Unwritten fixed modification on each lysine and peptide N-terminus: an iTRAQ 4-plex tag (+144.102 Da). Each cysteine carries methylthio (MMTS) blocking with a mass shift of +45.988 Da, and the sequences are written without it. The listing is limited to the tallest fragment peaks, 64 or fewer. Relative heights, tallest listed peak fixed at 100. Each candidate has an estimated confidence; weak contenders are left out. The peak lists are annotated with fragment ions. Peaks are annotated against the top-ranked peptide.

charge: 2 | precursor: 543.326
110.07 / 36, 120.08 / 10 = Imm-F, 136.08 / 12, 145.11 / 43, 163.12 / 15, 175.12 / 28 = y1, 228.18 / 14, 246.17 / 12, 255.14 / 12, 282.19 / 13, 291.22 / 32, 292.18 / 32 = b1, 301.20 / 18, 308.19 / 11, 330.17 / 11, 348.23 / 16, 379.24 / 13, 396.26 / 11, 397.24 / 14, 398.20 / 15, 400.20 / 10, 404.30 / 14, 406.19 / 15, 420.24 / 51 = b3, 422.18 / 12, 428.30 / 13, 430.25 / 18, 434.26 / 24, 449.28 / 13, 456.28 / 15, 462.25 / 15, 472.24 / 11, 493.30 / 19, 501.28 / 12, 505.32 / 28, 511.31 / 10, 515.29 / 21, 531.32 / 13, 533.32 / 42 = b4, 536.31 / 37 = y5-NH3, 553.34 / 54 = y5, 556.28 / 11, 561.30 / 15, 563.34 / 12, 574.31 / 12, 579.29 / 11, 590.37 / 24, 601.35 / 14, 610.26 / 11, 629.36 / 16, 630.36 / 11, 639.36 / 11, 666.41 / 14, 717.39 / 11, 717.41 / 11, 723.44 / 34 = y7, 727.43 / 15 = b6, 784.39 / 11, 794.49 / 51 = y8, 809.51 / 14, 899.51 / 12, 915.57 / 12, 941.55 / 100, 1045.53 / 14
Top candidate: FAGLPPLAR
Chance of being right: 99%
Formula: C49[13C]3H84N13[15N]O11
Calculated mass: 1084.6515 Da
Explained intensity: 28%
Cleavages seen: 6 of 8
Protein match: BolA family transcriptional regulator (DN052_04335, A0A2W1KSH2)
Protein's organism: Acidithiobacillus ferrooxidans
Order not shown by the fragments: L7-A8

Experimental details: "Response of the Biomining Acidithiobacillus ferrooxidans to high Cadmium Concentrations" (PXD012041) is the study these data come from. The sample was prepared from Acidithiobacillus ferrooxidans ATCC 53993. The sample: strain: ATCC 53993; material: cells; itraq mix: control (114), adapted to 100 mM CdSO4 (115), 60 min shock in 75 mM CdSO4 (116). Protease for the digest: trypsin. Mass spectrometer used: TripleTOF 5600.